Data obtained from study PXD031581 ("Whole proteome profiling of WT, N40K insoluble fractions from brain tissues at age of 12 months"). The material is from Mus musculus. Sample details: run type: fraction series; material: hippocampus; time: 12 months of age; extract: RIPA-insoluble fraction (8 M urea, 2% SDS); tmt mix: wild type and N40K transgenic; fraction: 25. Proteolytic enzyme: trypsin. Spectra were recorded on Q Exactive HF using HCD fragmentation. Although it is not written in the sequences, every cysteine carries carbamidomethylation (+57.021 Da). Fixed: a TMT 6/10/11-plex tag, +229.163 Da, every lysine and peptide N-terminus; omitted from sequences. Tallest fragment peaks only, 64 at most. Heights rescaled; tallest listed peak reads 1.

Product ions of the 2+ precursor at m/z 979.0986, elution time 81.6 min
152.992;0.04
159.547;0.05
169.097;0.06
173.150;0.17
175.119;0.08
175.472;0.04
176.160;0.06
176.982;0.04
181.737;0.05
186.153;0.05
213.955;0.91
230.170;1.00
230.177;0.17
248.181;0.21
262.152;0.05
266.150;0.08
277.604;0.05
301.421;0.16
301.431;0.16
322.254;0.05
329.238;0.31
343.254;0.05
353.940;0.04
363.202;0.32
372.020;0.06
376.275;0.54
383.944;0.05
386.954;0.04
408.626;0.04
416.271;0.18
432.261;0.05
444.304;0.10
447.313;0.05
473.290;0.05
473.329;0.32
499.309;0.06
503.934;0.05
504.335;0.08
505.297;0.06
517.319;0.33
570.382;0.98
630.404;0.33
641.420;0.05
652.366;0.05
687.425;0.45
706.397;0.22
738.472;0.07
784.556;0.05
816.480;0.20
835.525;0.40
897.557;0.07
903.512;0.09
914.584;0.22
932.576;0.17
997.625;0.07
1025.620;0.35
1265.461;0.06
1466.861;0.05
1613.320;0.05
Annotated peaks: int PA = 169.097, tag ion = 230.170, int PPA = 266.150, b1 = 329.238, int PPPA = 363.202, y1 = 376.275, b2 = 416.271, y2 = 473.329, b3-H2O = 499.309, b3 = 517.319, y3 = 570.382, b4 = 630.404, y4 = 641.420, b5 = 687.425, y5 = 738.472, y6 = 835.525, b7 = 897.557, y7 = 932.576, a8 = 997.625, b8 = 1025.620, b13-H2O = 1466.861
Call: VSTLGPLQPPPAPPK, firm, 99%
PTMs: only the fixed ones
Molecular formula: C86[13C]8H155N19[15N]2O23
Error: +0.6 ppm
Cleavages seen: 13 of 14
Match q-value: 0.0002
Protein: Liprin-alpha 4 (Ppfia4, B8QI36)
Protein positions: 1149-1163
Taxon: Mus musculus
Observed mass: 1956.183 Da
Order not shown by the fragments: P6-L7